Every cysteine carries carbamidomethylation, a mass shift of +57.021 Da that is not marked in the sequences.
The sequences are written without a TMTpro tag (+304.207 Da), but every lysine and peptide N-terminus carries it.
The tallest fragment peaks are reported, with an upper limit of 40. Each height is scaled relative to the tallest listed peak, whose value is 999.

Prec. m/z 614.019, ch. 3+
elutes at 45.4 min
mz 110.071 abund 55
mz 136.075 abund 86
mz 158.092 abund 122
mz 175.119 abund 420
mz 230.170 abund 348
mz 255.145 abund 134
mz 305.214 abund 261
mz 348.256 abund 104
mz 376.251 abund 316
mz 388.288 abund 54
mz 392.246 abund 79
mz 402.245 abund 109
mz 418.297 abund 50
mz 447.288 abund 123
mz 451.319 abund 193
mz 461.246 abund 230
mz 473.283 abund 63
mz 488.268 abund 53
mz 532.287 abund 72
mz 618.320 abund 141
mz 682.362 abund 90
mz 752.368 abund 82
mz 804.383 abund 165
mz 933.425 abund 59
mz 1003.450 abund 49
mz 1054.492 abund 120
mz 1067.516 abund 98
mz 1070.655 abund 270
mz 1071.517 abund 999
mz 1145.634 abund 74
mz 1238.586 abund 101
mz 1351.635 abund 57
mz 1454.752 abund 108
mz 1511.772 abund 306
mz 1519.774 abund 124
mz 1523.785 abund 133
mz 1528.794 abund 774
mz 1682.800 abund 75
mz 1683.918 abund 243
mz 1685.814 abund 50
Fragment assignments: 175.119 (y1), 402.245 (y3), 618.320 (y5), 804.383 (y7), 933.425 (y8), 376.251 (b1), 158.092 (y1-17), 348.256 (a1), 305.214 (cleaved tag)
Call: AVKEGESELNR (confident)
Theoretical neutral mass: 1839.0347 Da
Bond coverage: 6 of 10
Protein match: Cytoskeleton-associated protein 4 (Ckap4, Q8BMK4)
Organism: Mus musculus
Measured neutral mass: 1839.035 Da

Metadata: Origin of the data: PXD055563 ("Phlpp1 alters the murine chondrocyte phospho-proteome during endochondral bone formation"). The sample was taken from Mus musculus. Sample conditions: material: chondrocytes; extract: total protein (unenriched); fraction: 01. Protease for the digest: trypsin. The experiment used Orbitrap Fusion Lumos as its mass spectrometer.